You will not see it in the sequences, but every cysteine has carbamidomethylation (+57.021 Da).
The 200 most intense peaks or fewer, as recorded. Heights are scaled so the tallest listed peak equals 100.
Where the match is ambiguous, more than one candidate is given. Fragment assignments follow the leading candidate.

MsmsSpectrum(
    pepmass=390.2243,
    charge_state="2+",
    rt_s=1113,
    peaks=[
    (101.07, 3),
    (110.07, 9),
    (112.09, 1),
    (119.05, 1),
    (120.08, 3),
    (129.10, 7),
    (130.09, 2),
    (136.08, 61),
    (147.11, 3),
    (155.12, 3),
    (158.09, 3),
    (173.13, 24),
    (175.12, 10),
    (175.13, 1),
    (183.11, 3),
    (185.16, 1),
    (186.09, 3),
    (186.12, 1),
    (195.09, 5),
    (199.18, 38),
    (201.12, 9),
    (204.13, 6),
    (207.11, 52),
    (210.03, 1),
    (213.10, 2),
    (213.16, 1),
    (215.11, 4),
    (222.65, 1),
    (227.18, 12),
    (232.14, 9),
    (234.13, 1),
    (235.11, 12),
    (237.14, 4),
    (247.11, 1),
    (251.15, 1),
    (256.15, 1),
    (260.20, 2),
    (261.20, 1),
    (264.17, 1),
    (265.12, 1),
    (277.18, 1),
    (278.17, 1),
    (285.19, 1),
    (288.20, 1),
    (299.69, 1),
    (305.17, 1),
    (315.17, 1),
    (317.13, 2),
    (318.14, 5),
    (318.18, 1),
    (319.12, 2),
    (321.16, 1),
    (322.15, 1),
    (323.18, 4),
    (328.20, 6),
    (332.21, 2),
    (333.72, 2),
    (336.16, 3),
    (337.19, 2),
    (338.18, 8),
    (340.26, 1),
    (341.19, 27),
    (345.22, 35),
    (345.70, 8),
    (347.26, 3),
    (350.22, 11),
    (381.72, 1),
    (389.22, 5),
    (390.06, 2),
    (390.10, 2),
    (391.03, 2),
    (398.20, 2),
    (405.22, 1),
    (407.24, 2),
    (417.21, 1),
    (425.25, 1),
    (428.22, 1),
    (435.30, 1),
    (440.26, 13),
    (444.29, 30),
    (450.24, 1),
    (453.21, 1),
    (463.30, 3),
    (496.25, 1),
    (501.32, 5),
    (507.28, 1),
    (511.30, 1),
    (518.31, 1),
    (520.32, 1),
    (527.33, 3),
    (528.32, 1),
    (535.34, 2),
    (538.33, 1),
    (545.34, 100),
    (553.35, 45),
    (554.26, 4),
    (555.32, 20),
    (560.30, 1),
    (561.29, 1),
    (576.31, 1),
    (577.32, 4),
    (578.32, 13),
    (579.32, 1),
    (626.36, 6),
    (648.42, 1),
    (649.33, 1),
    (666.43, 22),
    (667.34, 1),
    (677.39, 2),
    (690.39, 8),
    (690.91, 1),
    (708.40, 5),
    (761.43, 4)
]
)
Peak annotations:
ion	m/z
immonium R-NH3	112.09
immonium Y	136.08
y1-NH3	158.09
internal TV-CO	173.13
y1	175.12
internal TV-H2O	183.11
internal VI-CO	185.16
internal TV	201.12
a2	207.11
internal VI	213.16
y2-NH3	215.11
y4^2	222.65
y2	232.14
b2	235.11
internal YT-H2O	247.11
y5-H2O^2	264.17
internal YT	265.12
b3-H2O	318.14
y3-NH3	328.20
b3	336.16
y3	345.22
y6-H2O^2	345.70
b4-H2O	417.21
y4	444.29
y5-H2O	527.33
y5-NH3	528.32
y5	545.34
y6-H2O	690.39
y6	708.40
Call: AYTVIGR
Probability correct: 99%
Runners-up: none close
PTMs: none
Molecular formula: C35H58N10O10
Theoretical neutral mass: 778.4337 Da
Precursor error: +0.4 ppm
Bonds covered: 6 of 6
Order not shown by the fragments: none

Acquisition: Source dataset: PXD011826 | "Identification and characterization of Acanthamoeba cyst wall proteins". Organism(s): Acanthamoeba castellanii str. Neff. The sample: strain: Neff; material: purified mature cyst walls. The protease here was trypsin.